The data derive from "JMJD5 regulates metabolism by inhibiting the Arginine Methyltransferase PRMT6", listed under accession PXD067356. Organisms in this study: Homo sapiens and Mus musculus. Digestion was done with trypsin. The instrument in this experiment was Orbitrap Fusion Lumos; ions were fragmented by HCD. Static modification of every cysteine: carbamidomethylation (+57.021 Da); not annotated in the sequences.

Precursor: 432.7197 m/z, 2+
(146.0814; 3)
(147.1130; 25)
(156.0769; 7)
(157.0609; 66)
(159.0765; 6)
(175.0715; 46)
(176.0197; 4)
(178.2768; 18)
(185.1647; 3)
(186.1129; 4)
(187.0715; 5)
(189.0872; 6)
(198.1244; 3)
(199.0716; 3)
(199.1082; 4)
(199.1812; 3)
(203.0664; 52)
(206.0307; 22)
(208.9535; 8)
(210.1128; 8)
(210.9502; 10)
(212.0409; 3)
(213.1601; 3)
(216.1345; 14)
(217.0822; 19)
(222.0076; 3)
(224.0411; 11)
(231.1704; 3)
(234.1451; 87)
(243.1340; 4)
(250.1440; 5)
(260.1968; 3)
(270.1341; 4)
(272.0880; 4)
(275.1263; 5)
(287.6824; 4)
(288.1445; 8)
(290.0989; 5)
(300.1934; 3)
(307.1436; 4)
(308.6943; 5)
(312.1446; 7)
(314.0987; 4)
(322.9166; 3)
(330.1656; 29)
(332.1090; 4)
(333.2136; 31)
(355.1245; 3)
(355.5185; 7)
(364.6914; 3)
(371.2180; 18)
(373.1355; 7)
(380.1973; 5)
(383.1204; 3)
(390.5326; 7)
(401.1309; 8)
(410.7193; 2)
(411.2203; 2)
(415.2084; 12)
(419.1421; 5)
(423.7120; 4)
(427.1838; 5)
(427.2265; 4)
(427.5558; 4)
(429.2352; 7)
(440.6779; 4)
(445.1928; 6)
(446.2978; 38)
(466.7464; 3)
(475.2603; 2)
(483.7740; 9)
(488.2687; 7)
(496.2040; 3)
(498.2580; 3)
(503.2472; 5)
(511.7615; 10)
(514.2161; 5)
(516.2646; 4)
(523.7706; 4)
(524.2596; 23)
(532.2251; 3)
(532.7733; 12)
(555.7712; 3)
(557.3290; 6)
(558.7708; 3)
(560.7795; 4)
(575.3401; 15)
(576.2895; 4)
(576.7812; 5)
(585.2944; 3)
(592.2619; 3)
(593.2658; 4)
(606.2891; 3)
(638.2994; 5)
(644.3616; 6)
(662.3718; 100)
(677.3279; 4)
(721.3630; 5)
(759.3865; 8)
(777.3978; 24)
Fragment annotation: 147.1130 (y_1) | 175.0715 (a_2) | 185.1647 (int LV-CO) | 189.0872 (int SE-CO) | 199.0716 (int SE-H2O) | 203.0664 (b_2) | 213.1601 (int LV) | 216.1345 (y_2-H2O) | 217.0822 (int SE) | 234.1451 (y_2) | 243.1340 (int EL) | 272.0880 (b_3-H2O) | 290.0989 (b_3) | 300.1934 (int LVS) | 314.0987 (int DSE-H2O) | 330.1656 (int SEL) | 332.1090 (int DSE) | 333.2136 (y_3) | 380.1973 (y_7-H2O++) | 401.1309 (b_4-H2O) | 419.1421 (b_4) | 423.7120 (parent-H2O++) | 429.2352 (int SELV) | 445.1928 (int DSEL) | 446.2978 (y_4) | 514.2161 (b_5-H2O) | 532.2251 (b_5) | 557.3290 (y_5-H2O) | 575.3401 (y_5) | 644.3616 (y_6-H2O) | 662.3718 (y_6) | 759.3865 (y_7-H2O) | 777.3978 (y_7)
Best candidate: SDSELVSK - 0.99
Modified residues: none | Precursor error: +1.4 ppm | Intensity explained: 57% | Bonds covered: 7 of 7 | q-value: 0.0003